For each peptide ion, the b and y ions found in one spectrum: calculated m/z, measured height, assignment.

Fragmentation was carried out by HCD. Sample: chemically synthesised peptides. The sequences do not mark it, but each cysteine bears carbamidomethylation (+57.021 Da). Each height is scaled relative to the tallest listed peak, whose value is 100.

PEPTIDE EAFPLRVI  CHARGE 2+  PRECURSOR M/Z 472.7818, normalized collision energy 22
132.102 / 3% y1, 201.087 / 22% b2, 231.170 / 4% y2, 299.208 / 90% y5(2+), 348.155 / 7% b3, 372.742 / 35% y6(2+), 387.271 / 8% y3, 500.355 / 9% y4, 597.408 / 100% y5, 744.477 / 18% y6
815.514 / 1% y7

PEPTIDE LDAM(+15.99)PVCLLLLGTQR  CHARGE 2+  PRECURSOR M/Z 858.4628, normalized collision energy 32
175.119 / 6% y1, 229.118 / 26% b2, 300.155 / 68% b3, 303.178 / 3% y2, 404.225 / 4% y3, 447.191 / 28% b4, 461.247 / 31% y4, 574.331 / 21% y5, 635.371 / 10% y11(2+), 643.312 / 2% b6
687.415 / 20% y6, 708.889 / 3% y12(2+), 800.499 / 19% y7, 803.343 / 1% b7, 913.583 / 13% y8, 916.427 / 1% b8, 1029.511 / 1% b9, 1073.614 / 37% y9, 1172.682 / 8% y10, 1269.735 / 100% y11

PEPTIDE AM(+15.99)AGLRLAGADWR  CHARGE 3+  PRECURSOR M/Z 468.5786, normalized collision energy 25
219.080 / 18% b2, 290.117 / 3% b3, 308.665 / 1% b6(2+), 361.198 / 49% y2, 365.207 / 2% b7(2+), 400.726 / 2% b8(2+), 472.757 / 2% y8(2+), 476.225 / 2% y3, 522.269 / 2% b11(2+), 529.299 / 2% y9(2+)
557.809 / 26% y10(2+), 593.328 / 100% y11(2+), 604.284 / 6% y5, 666.846 / 6% y12(2+), 675.321 / 2% y6

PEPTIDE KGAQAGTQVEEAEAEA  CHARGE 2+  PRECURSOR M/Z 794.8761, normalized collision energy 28
219.098 / 22% y2, 257.161 / 2% b3, 290.135 / 23% y3, 371.696 / 3% b8(2+), 385.219 / 8% b4, 419.177 / 8% y4, 421.230 / 12% b9(2+), 456.257 / 12% b5, 485.751 / 33% b10(2+), 490.214 / 5% y5
513.278 / 5% b6, 550.273 / 100% b11(2+), 585.791 / 91% b12(2+), 614.326 / 9% b7, 619.257 / 3% y6, 650.312 / 69% b13(2+), 685.831 / 23% b14(2+), 742.384 / 22% b8, 748.300 / 2% y7, 750.352 / 5% b15(2+)
841.453 / 41% b9, 970.495 / 31% b10, 1099.538 / 31% b11, 1170.575 / 28% b12, 1299.618 / 33% b13, 1370.655 / 19% b14

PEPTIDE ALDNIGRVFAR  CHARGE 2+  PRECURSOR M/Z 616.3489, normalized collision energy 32
175.119 / 31% y1, 185.128 / 13% b2, 246.156 / 3% y2, 300.155 / 7% b3, 353.211 / 2% y6(2+), 393.224 / 6% y3, 409.753 / 5% y7(2+), 414.198 / 10% b4, 466.775 / 100% y8(2+), 492.293 / 7% y4
524.288 / 9% y9(2+), 527.282 / 4% b5, 580.830 / 3% y10(2+), 705.415 / 3% y6, 740.405 / 4% b7, 839.473 / 3% b8, 986.542 / 6% b9, 1057.579 / 15% b10

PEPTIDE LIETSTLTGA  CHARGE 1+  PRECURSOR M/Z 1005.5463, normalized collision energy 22
227.175 / 6% b2, 248.124 / 9% y3, 356.218 / 8% b3, 361.208 / 6% y4, 457.266 / 24% b4, 462.256 / 14% y5, 544.298 / 14% b5, 549.288 / 17% y6, 645.345 / 78% b6, 650.336 / 24% y7
758.429 / 100% b7, 779.378 / 21% y8, 859.477 / 92% b8, 916.499 / 63% b9

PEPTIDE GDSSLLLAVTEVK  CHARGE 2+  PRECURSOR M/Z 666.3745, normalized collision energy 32
147.113 / 12% y1, 173.056 / 13% b2, 246.181 / 21% y2, 260.088 / 9% b3, 347.120 / 5% b4, 375.224 / 11% y3, 460.204 / 13% b5, 476.271 / 38% y4, 573.288 / 9% b6, 575.340 / 33% y5
646.377 / 80% y6, 686.372 / 3% b7, 757.409 / 2% b8, 759.461 / 100% y7, 872.545 / 93% y8, 985.629 / 22% y9, 1072.661 / 9% y10, 1159.693 / 3% y11

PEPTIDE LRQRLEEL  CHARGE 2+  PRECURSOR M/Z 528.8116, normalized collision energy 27
132.102 / 5% y1, 261.145 / 1% y2, 270.192 / 3% b2, 277.680 / 2% b4(2+), 398.743 / 16% b6(2+), 463.264 / 16% b7(2+), 472.270 / 100% y7(2+), 503.271 / 1% y4, 554.352 / 1% b4, 659.372 / 1% y5
787.431 / 8% y6

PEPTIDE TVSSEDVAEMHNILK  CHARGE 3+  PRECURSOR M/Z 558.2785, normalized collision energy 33
147.113 / 40% y1, 201.123 / 100% b2, 260.197 / 30% y2, 288.155 / 5% b3, 373.281 / 5% y3, 478.255 / 15% y8(2+), 487.324 / 25% y4, 527.789 / 15% y9(2+), 585.303 / 20% y10(2+), 619.257 / 10% b6
624.383 / 30% y5, 649.824 / 20% y11(2+), 693.340 / 20% y12(2+), 736.856 / 80% y13(2+), 755.423 / 35% y6, 884.466 / 40% y7, 955.503 / 85% y8, 1054.571 / 20% y9, 1169.598 / 20% y10

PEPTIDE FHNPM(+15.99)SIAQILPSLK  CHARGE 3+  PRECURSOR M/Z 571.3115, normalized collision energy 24
147.113 / 8% y1, 285.135 / 8% b2, 322.136 / 7% b5(2+), 365.652 / 17% b6(2+), 399.758 / 15% y7(2+), 422.195 / 26% b7(2+), 444.282 / 64% y4, 457.713 / 24% b8(2+), 521.742 / 26% b9(2+), 557.366 / 79% y5
578.284 / 12% b10(2+), 643.266 / 17% b5, 670.450 / 72% y6, 730.298 / 40% b6, 798.508 / 61% y7, 843.382 / 34% b7, 869.545 / 100% y8, 914.419 / 28% b8, 1042.477 / 27% b9

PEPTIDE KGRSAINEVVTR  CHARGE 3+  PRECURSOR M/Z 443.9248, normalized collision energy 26
175.119 / 9% y1, 188.121 / 3% y3(2+), 237.655 / 5% y4(2+), 250.651 / 3% b5(2+), 276.167 / 21% y2, 307.193 / 22% b6(2+), 359.198 / 7% y6(2+), 364.214 / 19% b7(2+), 375.235 / 100% y3, 428.735 / 57% b8(2+)
474.303 / 66% y4, 478.270 / 22% b9(2+), 500.294 / 7% b5, 527.804 / 3% b10(2+), 601.336 / 45% y11(2+), 603.346 / 40% y5, 613.378 / 14% b6, 717.389 / 28% y6, 727.421 / 5% b7, 856.464 / 10% b8

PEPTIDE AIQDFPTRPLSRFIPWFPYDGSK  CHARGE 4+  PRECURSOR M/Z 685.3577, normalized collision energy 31
147.113 / 16% y1, 185.128 / 21% b2, 234.145 / 7% y2, 291.166 / 30% y3, 313.187 / 3% b3, 333.658 / 8% y6(2+), 406.193 / 7% y4, 407.193 / 3% y7(2+), 548.759 / 3% y9(2+), 569.257 / 3% y5
666.309 / 33% y6, 722.049 / 16% y18(3+), 765.415 / 5% b13(2+), 771.072 / 44% y19(3+), 778.413 / 3% b19(3+), 800.401 / 2% y13(2+), 809.415 / 38% y20(3+), 813.378 / 7% y7, 821.957 / 3% b14(2+), 852.101 / 100% y21(3+)
889.795 / 3% y22(3+), 929.484 / 2% b8, 963.523 / 5% b16(2+), 1096.510 / 5% y9

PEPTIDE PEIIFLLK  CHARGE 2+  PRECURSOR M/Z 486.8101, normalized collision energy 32
147.113 / 44% y1, 227.103 / 100% b2, 260.197 / 32% y2, 340.187 / 48% b3, 373.281 / 18% y3, 453.271 / 19% b4, 520.349 / 32% y4, 600.339 / 31% b5, 633.433 / 35% y5, 713.423 / 14% b6
746.517 / 76% y6, 875.560 / 60% y7

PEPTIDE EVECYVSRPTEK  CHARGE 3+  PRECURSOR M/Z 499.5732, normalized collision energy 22
147.113 / 1% y1, 229.118 / 4% b2, 315.682 / 2% y5(2+), 359.198 / 21% y6(2+), 377.203 / 1% y3, 408.732 / 31% y7(2+), 474.256 / 5% y4, 490.264 / 58% y8(2+), 570.279 / 89% y9(2+), 634.801 / 100% y10(2+)
684.335 / 3% y11(2+), 717.389 / 1% y6